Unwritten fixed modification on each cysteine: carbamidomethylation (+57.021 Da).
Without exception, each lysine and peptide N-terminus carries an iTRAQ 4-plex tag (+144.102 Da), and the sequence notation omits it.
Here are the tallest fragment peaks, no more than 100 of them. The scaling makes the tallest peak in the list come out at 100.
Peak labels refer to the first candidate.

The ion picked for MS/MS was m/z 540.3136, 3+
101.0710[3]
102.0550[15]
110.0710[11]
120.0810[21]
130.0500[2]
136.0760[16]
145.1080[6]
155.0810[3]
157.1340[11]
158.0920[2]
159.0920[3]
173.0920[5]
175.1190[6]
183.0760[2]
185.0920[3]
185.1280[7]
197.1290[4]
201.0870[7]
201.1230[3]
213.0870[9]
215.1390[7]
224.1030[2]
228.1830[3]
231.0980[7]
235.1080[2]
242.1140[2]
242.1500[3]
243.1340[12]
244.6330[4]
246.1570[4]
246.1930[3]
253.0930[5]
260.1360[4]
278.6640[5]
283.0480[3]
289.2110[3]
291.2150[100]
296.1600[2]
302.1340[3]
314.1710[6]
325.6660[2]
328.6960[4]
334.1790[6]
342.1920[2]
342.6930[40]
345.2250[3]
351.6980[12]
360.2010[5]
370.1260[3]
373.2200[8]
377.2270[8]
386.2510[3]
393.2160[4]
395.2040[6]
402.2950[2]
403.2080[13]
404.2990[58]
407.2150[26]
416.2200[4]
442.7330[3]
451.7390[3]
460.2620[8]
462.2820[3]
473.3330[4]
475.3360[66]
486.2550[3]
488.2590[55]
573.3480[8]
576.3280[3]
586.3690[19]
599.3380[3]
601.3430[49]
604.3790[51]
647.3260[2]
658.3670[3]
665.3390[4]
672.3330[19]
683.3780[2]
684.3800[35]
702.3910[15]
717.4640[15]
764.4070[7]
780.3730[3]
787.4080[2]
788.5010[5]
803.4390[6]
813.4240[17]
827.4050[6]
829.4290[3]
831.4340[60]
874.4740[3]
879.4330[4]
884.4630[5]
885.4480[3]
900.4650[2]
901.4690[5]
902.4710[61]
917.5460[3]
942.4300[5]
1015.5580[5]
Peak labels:
101.0710	immonium Q
102.0550	immonium E
145.1080	intact tag
157.1340	int. AL-CO
173.0920	int. EA-CO
183.0760	int. EA-H2O
185.1280	int. AL
197.1290	int. LT-H2O
201.0870	int. EA
213.0870	int. TE-H2O
215.1390	int. LT
231.0980	int. TE
242.1500	int. QL
243.1340	int. LE
246.1570	b1
291.2150	y1
296.1600	int. EAL-H2O
302.1340	int. TEA
314.1710	int. EAL
342.1920	b2-H2O
360.2010	b2
404.2990	y2
460.2620	a3
475.3360	y3
488.2590	b3
573.3480	a4
586.3690	y4-H2O
601.3430	b4
604.3790	y4
684.3800	b5-H2O
702.3910	b5
717.4640	y5
788.5010	y6
803.4390	a6
813.4240	b6-H2O
831.4340	b6
874.4740	a7
884.4630	b7-H2O
885.4480	b7-NH3
902.4710	b7
917.5460	y7
1015.5580	b8
Suggested sequence: TNQLTEALEAIK
ID confidence: secure, 99%
Calculated monoisotopic mass: 1617.9181 Da
Precursor mass error: +0.5 ppm
Bond coverage: 11 of 11
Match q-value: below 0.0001
From protein: Golgb1 protein (Golgb1, B2RWW2)
Protein positions: 2426-2437
Measured neutral mass: 1617.919 Da

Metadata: The origin of the sample is Mus musculus. Recorded for this sample: material: sperm; itraq mix: Cmtm4 knockout and wild type. Digestion protease: trypsin. The experiment used Q Exactive as its mass spectrometer.